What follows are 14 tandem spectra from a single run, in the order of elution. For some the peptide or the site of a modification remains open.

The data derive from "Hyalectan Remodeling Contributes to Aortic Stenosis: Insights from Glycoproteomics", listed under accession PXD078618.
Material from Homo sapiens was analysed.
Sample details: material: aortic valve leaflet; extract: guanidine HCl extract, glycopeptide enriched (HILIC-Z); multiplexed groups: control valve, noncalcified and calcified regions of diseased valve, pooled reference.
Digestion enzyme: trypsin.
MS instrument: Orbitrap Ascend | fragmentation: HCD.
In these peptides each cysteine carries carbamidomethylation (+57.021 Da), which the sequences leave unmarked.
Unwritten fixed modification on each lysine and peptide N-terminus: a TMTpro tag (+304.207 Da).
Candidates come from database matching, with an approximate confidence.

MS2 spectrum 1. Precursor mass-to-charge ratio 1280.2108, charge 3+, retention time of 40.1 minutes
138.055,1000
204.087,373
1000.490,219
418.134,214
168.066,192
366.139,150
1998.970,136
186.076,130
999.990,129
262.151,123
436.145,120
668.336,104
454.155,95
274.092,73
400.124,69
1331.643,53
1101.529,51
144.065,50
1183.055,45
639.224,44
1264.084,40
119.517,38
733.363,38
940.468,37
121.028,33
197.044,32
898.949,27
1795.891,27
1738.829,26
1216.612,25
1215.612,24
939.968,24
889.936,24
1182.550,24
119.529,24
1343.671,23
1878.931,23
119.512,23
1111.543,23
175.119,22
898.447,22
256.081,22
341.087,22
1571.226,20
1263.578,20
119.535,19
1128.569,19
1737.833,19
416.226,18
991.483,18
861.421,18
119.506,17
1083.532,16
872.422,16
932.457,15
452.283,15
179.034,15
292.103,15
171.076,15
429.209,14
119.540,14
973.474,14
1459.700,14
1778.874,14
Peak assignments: 175.119 [y1] | 262.151 [y2] | 668.336 [y6] | 872.422 [y8] | 973.474 [y9] | 1101.529 [y10] | 452.283 [b1] | 1128.569 [b7] | 1111.543 [b7-NH3] | 138.055 [HexNAc fragment] | 144.065 [HexNAc fragment] | 168.066 [HexNAc-2H2O] | 186.076 [HexNAc-H2O] | 204.087 [HexNAc] | 274.092 [NeuAc-H2O] | 292.103 [NeuAc] | 366.139 [HexHexNAc] | 898.447 [Y0(2+)] | 999.990 [Y1(2+)] | 1182.550 [Y3(2+)] | 1263.578 [Y4(2+)] | 1795.891 [Y0] | 1998.970 [Y1] | 898.949 [Y0(2+) iso1] | 1000.490 [Y1(2+) iso1] | 1183.055 [Y3(2+) iso1] | 1264.084 [Y4(2+) iso1]
Rank 1: FEN(HexNAc4Hex4NeuAc2)QTGFPPPDSR
Assignment confidence: 0.90
Runners-up: none in contention
Precursor mass error: +1.2 ppm | Residues the ladder does not order: E2-N3, G6-F7, P8-D11

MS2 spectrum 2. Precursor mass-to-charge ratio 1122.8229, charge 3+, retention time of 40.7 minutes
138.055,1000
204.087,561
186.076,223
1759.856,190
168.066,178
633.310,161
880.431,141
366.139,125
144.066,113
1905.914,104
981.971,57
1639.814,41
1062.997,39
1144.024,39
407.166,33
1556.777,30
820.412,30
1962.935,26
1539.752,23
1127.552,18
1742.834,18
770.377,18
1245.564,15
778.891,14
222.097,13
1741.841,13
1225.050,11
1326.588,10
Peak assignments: none made
Rank 1: unassigned

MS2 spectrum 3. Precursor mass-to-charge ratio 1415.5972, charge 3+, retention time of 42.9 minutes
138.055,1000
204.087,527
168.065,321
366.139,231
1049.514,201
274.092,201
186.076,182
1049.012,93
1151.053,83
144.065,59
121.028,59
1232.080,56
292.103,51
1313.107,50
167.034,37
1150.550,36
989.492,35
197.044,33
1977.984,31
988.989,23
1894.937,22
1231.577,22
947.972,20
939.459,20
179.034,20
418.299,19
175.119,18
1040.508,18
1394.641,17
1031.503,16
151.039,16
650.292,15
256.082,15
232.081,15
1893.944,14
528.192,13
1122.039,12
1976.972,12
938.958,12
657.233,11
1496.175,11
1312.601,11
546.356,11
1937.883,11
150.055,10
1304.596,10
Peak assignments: 175.119 [y1] | 650.292 [y5] | 418.299 [b1] | 546.356 [b2] | 138.055 [HexNAc fragment] | 144.065 [HexNAc fragment] | 168.065 [HexNAc-2H2O] | 186.076 [HexNAc-H2O] | 204.087 [HexNAc] | 274.092 [NeuAc-H2O] | 292.103 [NeuAc] | 366.139 [HexHexNAc] | 528.192 [Hex2HexNAc] | 657.233 [HexHexNAcNeuAc] | 1049.012 [Y1(2+)] | 1122.039 [Y1+Fuc(2+)] | 1150.550 [Y2(2+)] | 1231.577 [Y3(2+)] | 1312.601 [Y4(2+)] | 1893.944 [Y0] | 1049.514 [Y1(2+) iso1] | 1151.053 [Y2(2+) iso1] | 1232.080 [Y3(2+) iso1] | 1894.937 [Y0 iso1]
Rank 1: LQNNENN(HexNAc4Hex5Fuc1NeuAc2)ISCVER
Assignment confidence: 0.90
Runners-up: none in contention
Precursor mass error: +1.4 ppm | Residues the ladder does not order: N3-I8, S9-E12

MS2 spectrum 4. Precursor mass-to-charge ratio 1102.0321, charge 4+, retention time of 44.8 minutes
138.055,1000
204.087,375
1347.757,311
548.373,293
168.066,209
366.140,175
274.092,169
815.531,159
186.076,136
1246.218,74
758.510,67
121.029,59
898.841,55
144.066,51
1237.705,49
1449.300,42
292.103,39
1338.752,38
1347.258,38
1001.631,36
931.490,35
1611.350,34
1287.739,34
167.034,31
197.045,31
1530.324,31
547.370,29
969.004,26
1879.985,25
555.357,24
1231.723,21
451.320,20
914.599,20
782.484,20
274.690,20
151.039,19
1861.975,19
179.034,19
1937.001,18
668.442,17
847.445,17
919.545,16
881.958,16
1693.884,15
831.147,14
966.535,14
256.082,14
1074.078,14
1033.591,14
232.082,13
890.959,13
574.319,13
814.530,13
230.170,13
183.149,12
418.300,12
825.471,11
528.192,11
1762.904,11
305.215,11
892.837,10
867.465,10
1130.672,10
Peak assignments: 451.320 [y1] | 548.373 [y2] | 274.690 [y2(2+)] | 758.510 [y4] | 815.531 [y5] | 914.599 [y6] | 1001.631 [y7] | 1130.672 [y8] | 1231.723 [y9] | 418.300 [b1] | 555.357 [b2] | 668.442 [b3] | 782.484 [b4] | 919.545 [b5] | 1033.591 [b6] | 574.319 [b7(2+)] | 867.465 [b13(2+)] | 138.055 [HexNAc fragment] | 144.066 [HexNAc fragment] | 168.066 [HexNAc-2H2O] | 186.076 [HexNAc-H2O] | 204.087 [HexNAc] | 274.092 [NeuAc-H2O] | 292.103 [NeuAc] | 366.140 [HexHexNAc] | 528.192 [Hex2HexNAc] | 831.147 [Y0(3+)] | 898.841 [Y1(3+)] | 966.535 [Y2(3+)] | 1246.218 [Y0(2+)] | 1347.757 [Y1(2+)] | 1449.300 [Y2(2+)] | 1530.324 [Y3(2+)] | 1611.350 [Y4(2+)] | 305.215 [intact tag]
Rank 1: LHINHNN(HexNAc4Hex5NeuAc1)LTESVGPLPK
Assignment confidence: 0.90
Runners-up: none in contention
Precursor mass error: +0.4 ppm | Residues the ladder does not order: P14-L15

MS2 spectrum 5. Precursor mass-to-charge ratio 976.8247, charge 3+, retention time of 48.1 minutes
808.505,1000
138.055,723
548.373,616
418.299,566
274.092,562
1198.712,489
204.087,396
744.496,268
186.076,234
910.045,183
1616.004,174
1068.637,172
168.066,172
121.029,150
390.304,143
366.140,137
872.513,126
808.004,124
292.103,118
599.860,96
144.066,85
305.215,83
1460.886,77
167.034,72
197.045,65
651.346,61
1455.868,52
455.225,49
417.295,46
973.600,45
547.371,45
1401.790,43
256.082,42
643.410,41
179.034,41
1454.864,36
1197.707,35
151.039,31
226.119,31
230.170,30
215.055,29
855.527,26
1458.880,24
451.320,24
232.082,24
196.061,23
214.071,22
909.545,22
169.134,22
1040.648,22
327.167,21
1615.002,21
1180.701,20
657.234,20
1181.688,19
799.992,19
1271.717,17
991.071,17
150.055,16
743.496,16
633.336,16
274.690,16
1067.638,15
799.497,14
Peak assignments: 451.320 [y1] | 548.373 [y2] | 274.690 [y2(2+)] | 744.496 [y4] | 973.600 [y6] | 1198.712 [y8] | 599.860 [y8(2+)] | 418.299 [b1] | 643.410 [b3] | 872.513 [b5] | 1068.637 [b7] | 855.527 [y5-NH3] | 1180.701 [y8-H2O] | 1181.688 [y8-NH3] | 390.304 [a1] | 1040.648 [a7] | 138.055 [HexNAc fragment] | 144.066 [HexNAc fragment] | 168.066 [HexNAc-2H2O] | 186.076 [HexNAc-H2O] | 204.087 [HexNAc] | 274.092 [NeuAc-H2O] | 292.103 [NeuAc] | 366.140 [HexHexNAc] | 657.234 [HexHexNAcNeuAc] | 808.505 [Y0(2+)] | 910.045 [Y1(2+)] | 1616.004 [Y0] | 226.119 [int. PQ] | 327.167 [int. PQT] | 455.225 [int. PQTQ] | 651.346 [int. PQTQPV] | 305.215 [intact tag]
Rank 1: IPQT(O-HexNAc2Hex2NeuAc2)QPVPK
Assignment confidence: 0.90
Runners-up: none in contention
Precursor mass error: +0.6 ppm | Residues the ladder does not order: P2-Q3, T4-Q5, P6-V7

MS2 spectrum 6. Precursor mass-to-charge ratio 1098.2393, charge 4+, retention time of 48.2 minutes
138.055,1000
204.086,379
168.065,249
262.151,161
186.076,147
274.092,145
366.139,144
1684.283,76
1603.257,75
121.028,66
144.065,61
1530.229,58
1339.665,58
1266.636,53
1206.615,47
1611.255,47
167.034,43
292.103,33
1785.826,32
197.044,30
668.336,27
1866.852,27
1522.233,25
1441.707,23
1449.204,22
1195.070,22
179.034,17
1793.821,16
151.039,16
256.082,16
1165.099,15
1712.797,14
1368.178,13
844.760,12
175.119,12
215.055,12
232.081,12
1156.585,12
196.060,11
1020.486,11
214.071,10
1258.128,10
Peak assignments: none made
Rank 1: no peptide assigned

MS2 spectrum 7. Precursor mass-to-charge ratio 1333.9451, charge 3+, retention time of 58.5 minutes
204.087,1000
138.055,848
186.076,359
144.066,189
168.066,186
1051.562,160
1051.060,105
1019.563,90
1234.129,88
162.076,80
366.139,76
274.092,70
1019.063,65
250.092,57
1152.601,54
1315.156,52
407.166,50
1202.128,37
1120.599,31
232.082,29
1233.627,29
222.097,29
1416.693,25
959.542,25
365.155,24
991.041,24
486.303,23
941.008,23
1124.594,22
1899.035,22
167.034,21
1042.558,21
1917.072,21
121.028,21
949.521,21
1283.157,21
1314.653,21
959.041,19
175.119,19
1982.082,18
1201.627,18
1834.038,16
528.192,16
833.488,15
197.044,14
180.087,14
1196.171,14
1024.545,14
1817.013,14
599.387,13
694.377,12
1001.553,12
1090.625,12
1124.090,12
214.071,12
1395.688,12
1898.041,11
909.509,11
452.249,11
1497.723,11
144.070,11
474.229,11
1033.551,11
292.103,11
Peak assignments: 175.119 [y1] | 486.303 [y4] | 599.387 [y5] | 833.488 [y7] | 1090.625 [y10] | 452.249 [b1] | 694.377 [b3] | 1001.553 [b7-CH4SO] | 138.055 [HexNAc fragment] | 144.066 [HexNAc fragment] | 168.066 [HexNAc-2H2O] | 186.076 [HexNAc-H2O] | 204.087 [HexNAc] | 274.092 [NeuAc-H2O] | 292.103 [NeuAc] | 366.139 [HexHexNAc] | 528.192 [Hex2HexNAc] | 949.521 [Y0(2+)] | 1051.060 [Y1(2+)] | 1124.090 [Y1+Fuc(2+)] | 1233.627 [Y3(2+)] | 1314.653 [Y4(2+)] | 1898.041 [Y0] | 1051.562 [Y1(2+) iso1] | 1124.594 [Y1+Fuc(2+) iso1] | 1234.129 [Y3(2+) iso1] | 1315.156 [Y4(2+) iso1] | 1899.035 [Y0 iso1]
Rank 1: M(ox)IEN(HexNAc5Hex4Fuc1NeuAc1)GSLSFLPTLR isolated at M+1
Assignment confidence: 0.90
Runners-up: none in contention
Residues the ladder does not order: I2-E3, G5-L7, S8-F9, P11-L13

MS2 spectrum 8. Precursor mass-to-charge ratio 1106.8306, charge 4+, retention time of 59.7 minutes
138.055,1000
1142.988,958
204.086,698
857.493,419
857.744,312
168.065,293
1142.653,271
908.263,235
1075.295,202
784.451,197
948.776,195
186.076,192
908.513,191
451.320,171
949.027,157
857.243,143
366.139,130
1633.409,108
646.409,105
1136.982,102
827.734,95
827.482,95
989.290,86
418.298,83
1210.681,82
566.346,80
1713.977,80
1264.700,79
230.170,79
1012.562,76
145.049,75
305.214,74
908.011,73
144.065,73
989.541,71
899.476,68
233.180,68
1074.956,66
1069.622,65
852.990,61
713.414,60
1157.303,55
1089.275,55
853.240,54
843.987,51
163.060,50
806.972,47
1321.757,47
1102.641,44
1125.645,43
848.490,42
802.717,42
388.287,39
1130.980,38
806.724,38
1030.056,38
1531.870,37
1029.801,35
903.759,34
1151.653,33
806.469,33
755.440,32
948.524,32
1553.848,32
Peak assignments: 451.320 [y1] | 566.346 [y2] | 713.414 [y3] | 784.451 [y4] | 899.476 [y5] | 1012.562 [y6] | 1125.645 [y7] | 908.513 [y10(2+)] | 418.298 [b1] | 646.409 [b3] | 138.055 [HexNAc fragment] | 144.065 [HexNAc fragment] | 168.065 [HexNAc-2H2O] | 186.076 [HexNAc-H2O] | 204.086 [HexNAc] | 366.139 [HexHexNAc] | 806.469 [Y0(4+)] | 857.243 [Y1(4+)] | 908.011 [Y2(4+)] | 948.524 [Y3(4+)] | 1074.956 [Y0(3+)] | 1142.653 [Y1(3+)] | 305.214 [intact tag] | 806.724 [Y0(4+) iso1] | 806.972 [Y0(4+) iso2] | 857.493 [Y1(4+) iso1] | 857.744 [Y1(4+) iso2] | 908.263 [Y2(4+) iso1] | 1075.295 [Y0(3+) iso1] | 1142.988 [Y1(3+) iso1]
Rank 1: LIDNNKTEKEILDAFDK, glycosylated (about 1200 Da of glycan, composition uncertain), taking the precursor as the M+1 isotope peak
Assignment confidence: 0.90
Runners-up: none in contention

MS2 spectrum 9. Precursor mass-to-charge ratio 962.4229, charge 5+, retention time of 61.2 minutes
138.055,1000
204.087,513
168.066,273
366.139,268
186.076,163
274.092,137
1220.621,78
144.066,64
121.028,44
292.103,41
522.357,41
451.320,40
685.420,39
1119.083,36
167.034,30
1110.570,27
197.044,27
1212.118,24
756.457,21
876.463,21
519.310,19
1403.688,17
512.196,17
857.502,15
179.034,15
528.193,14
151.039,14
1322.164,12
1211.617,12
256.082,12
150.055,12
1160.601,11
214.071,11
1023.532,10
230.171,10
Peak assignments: 451.320 [y1] | 522.357 [y2] | 685.420 [y3] | 756.457 [y4] | 857.502 [y5] | 519.310 [b2] | 876.463 [b5] | 1023.532 [b6] | 138.055 [HexNAc fragment] | 144.066 [HexNAc fragment] | 168.066 [HexNAc-2H2O] | 186.076 [HexNAc-H2O] | 204.087 [HexNAc] | 274.092 [NeuAc-H2O] | 292.103 [NeuAc] | 366.139 [HexHexNAc] | 512.196 [HexHexNAcFuc] | 528.193 [Hex2HexNAc] | 1119.083 [Y0(2+)] | 1220.621 [Y1(2+)] | 1322.164 [Y2(2+)]
Rank 1: VDLEDFENNTAYAK carrying about 2571 Da of N-glycan of unsettled composition
Assignment confidence: 0.90
Runners-up: none in contention

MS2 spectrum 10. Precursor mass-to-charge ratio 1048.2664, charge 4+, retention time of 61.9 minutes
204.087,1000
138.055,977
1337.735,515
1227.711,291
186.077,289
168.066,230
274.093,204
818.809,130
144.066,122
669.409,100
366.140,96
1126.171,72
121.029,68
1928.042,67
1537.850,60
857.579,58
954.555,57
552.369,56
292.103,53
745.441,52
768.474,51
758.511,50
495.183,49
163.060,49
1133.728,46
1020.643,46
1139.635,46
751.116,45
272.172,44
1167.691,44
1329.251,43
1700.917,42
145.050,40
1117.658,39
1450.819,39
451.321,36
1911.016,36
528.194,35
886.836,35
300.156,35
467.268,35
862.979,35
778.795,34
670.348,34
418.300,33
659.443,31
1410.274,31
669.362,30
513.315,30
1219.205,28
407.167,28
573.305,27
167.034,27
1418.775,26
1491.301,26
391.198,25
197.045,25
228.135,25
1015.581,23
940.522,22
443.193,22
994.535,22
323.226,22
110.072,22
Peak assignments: none made
Rank 1: no peptide assigned

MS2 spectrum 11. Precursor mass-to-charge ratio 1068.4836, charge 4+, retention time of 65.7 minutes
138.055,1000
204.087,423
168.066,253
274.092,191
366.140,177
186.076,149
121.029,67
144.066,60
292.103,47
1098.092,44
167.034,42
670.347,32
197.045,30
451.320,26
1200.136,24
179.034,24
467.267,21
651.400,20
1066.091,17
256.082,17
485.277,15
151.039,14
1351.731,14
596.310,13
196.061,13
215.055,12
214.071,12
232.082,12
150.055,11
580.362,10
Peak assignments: none made
Rank 1: unassigned

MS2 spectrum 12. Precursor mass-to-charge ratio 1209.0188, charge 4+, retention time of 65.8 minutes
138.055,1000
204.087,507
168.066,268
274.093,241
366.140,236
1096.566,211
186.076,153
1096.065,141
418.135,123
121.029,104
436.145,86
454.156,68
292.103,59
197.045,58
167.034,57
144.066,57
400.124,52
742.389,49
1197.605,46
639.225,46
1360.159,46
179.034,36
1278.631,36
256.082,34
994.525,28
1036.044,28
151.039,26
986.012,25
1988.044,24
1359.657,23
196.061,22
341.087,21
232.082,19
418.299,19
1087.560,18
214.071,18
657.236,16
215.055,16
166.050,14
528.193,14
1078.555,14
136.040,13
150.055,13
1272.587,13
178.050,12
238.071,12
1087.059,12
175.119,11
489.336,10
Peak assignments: 175.119 [y1] | 742.389 [y5] | 1272.587 [y10] | 418.299 [b1] | 489.336 [b2] | 138.055 [HexNAc fragment] | 144.066 [HexNAc fragment] | 168.066 [HexNAc-2H2O] | 186.076 [HexNAc-H2O] | 204.087 [HexNAc] | 274.093 [NeuAc-H2O] | 292.103 [NeuAc] | 366.140 [HexHexNAc] | 528.193 [Hex2HexNAc] | 657.236 [HexHexNAcNeuAc] | 994.525 [Y0(2+)] | 1096.065 [Y1(2+)] | 1197.605 [Y2(2+)] | 1278.631 [Y3(2+)] | 1359.657 [Y4(2+)] | 1988.044 [Y0] | 1096.566 [Y1(2+) iso1] | 1360.159 [Y4(2+) iso1]
Rank 1: LANLTQGEDQYYLR carrying about 2845 Da of N-glycan of unsettled composition
Assignment confidence: 0.90
Runners-up: none in contention

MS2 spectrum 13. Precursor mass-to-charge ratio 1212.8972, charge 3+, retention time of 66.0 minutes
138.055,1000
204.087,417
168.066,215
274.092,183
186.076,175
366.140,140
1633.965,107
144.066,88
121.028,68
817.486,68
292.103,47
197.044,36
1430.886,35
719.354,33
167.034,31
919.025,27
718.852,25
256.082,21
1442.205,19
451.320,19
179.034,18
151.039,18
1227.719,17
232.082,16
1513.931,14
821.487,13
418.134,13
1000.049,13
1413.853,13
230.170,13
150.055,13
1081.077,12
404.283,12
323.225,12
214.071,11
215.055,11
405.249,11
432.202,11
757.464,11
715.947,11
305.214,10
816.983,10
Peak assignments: 451.320 [y1] | 404.283 [b1] | 138.055 [HexNAc fragment] | 144.066 [HexNAc fragment] | 168.066 [HexNAc-2H2O] | 186.076 [HexNAc-H2O] | 204.087 [HexNAc] | 274.092 [NeuAc-H2O] | 292.103 [NeuAc] | 366.140 [HexHexNAc] | 715.947 [Y0(2+)] | 817.486 [Y1(2+)] | 919.025 [Y2(2+)] | 1000.049 [Y3(2+)] | 1081.077 [Y4(2+)] | 1430.886 [Y0] | 1633.965 [Y1] | 305.214 [intact tag]
Rank 1: VLN(HexNAc4Hex5NeuAc2)FTTK isolated at M+1
Assignment confidence: 0.90
Runners-up: none in contention
Residues the ladder does not order: L2-T6

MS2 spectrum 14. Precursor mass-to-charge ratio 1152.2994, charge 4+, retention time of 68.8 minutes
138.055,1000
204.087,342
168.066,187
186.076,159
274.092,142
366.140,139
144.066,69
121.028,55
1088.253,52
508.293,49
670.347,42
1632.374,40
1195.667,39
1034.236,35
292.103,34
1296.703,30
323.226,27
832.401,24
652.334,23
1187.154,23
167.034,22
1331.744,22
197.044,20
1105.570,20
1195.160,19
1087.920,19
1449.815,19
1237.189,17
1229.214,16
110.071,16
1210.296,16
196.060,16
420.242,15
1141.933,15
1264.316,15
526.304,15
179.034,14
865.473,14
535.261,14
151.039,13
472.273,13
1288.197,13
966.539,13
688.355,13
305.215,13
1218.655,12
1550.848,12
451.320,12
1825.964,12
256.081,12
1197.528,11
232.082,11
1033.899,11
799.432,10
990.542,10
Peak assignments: 451.320 [y1] | 420.242 [b1] | 990.542 [b6] | 1105.570 [b7] | 1218.655 [b8] | 1331.744 [b9] | 138.055 [HexNAc fragment] | 144.066 [HexNAc fragment] | 168.066 [HexNAc-2H2O] | 186.076 [HexNAc-H2O] | 204.087 [HexNAc] | 366.140 [HexHexNAc] | 1195.160 [Y0(2+)] | 1296.703 [Y1(2+)] | 110.071 [imm H] | 305.215 [intact tag] | 1195.667 [Y0(2+) iso1]
Rank 1: DLQSLEDILHQVENK plus an N-glycan near 2216 Da; its composition is open, taking the precursor as the M+1 isotope peak
Assignment confidence: 0.90
Runners-up: none in contention